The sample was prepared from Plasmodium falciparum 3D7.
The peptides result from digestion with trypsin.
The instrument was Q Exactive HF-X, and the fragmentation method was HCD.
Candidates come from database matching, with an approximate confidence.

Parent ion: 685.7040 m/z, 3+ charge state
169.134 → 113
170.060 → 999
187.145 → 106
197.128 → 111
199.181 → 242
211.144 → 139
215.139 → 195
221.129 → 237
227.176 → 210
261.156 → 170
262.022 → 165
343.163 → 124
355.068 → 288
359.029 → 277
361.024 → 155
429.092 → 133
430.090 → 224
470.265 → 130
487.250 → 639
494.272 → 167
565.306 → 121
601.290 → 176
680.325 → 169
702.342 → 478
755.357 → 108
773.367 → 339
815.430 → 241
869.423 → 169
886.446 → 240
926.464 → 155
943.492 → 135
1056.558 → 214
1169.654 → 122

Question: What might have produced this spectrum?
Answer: LTESDLNILLQITNPENK
Chance of being right: 0.99
Other contenders: none found

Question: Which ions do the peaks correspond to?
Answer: y2 261.156; y4 487.250; y5 601.290; y6 702.342; y7 815.430; y8 943.492; y9 1056.558; y10 1169.654; b2 215.139; b7 773.367; b8 886.446; y6-NH3++ 343.163; y8-NH3 926.464; b2-H2O 197.128; b7-H2O 755.357; b8-NH3 869.423; a2 187.145; int IL-CO 199.181; int IL 227.176